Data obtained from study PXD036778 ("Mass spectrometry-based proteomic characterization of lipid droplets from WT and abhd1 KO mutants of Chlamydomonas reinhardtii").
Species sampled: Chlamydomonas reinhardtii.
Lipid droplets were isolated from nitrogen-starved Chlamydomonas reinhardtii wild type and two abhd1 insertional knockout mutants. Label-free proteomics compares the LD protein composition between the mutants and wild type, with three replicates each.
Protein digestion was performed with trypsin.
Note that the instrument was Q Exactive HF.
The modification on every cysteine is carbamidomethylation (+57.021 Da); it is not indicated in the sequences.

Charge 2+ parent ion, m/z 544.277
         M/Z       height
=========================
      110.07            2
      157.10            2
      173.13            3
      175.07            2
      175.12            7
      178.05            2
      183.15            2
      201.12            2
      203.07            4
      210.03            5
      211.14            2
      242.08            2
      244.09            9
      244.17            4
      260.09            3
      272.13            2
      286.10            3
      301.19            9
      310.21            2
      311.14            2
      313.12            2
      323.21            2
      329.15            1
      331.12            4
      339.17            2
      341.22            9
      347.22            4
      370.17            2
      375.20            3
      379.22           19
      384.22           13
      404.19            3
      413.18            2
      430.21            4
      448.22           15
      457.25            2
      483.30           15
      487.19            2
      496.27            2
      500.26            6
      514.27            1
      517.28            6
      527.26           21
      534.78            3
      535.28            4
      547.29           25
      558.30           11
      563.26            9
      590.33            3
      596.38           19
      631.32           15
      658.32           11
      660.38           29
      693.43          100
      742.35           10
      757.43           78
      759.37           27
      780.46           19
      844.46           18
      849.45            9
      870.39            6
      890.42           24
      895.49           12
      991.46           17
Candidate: AGDSPLVM[+15.9949]GPK
Reliability: very strong
Runners-up: none close
Matched intensity: 62% | Bonds covered: 7 of 10
Fragment assignments:
  242.08 int. GDS-18
  244.09 b3
  244.17 y2
  260.09 int. GDS
  301.19 y3
  310.21 int. PLV
  313.12 b4-18
  331.12 b4
  347.22 y7-64^2+
  379.22 y7^2+
  384.22 y4-64
  448.22 y4
  483.30 y5-64
  535.28 prec-18^2+
  547.29 y5
  596.38 y6-64
  660.38 y6
  693.43 y7-64
  757.43 y7
  780.46 y8-64
  844.46 y8
  895.49 y9-64